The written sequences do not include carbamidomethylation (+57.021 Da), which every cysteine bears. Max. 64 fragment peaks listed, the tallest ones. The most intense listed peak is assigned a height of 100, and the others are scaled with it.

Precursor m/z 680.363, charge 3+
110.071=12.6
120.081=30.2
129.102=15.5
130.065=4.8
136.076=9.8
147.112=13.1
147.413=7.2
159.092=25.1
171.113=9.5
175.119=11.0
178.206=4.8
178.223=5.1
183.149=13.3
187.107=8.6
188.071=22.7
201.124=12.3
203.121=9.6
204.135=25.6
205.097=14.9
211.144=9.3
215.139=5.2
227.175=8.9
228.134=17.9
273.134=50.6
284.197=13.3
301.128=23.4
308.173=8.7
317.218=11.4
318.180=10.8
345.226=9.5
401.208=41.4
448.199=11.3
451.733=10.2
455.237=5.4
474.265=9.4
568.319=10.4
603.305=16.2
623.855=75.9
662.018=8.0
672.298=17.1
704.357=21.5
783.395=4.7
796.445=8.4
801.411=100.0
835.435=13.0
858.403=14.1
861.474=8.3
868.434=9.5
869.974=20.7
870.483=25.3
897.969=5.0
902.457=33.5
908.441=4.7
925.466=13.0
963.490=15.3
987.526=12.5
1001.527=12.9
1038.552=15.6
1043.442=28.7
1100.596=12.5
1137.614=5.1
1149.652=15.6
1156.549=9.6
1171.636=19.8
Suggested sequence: NWFLGHLGLVTPTEEGLR
Estimated confidence: 99%
Not ruled out: nothing close
Modifications: none
Molecular formula: C94H143N25O26
Calculated monoisotopic mass: 2038.0636 Da
Share of listed intensity explained: 58%
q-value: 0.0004
Measured neutral mass: 2038.067 Da
Termini: one end was not made by the enzyme
Order not shown by the fragments: N1-W2, L4-L7, G16-L17
Peak assignments:
mz,ion
801.411,y7+
273.134,a2+
401.208,y7++
902.457,y8+
120.081,F immonium
870.483,y16++ M+1
159.092,W immonium
301.128,b2+
704.357,y6+
869.974,y16++
1171.636,y11+
603.305,y5+
1038.552,b9+
284.197,internal-LGL
925.466,b8+
1001.527,y9+
110.071,H immonium
201.124,internal-VT
448.199,b3+
175.119,y1+
318.180,internal-FLG
451.733,y8++
345.226,y3+
868.434,b7+
171.113,internal-LG
474.265,y4+
308.173,internal-LGH
796.445,y15++
861.474,y16-NH3++
455.237,internal-FLGH
1137.614,b10+
783.395,b14++
908.441,b8-NH3+

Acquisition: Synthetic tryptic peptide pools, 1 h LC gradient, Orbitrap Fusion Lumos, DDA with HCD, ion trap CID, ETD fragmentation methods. Experimental condition: run type: standard; material: synthetic tryptic peptide pool. MS/MS fragmentation: HCD. These are synthetic peptides, not a digest.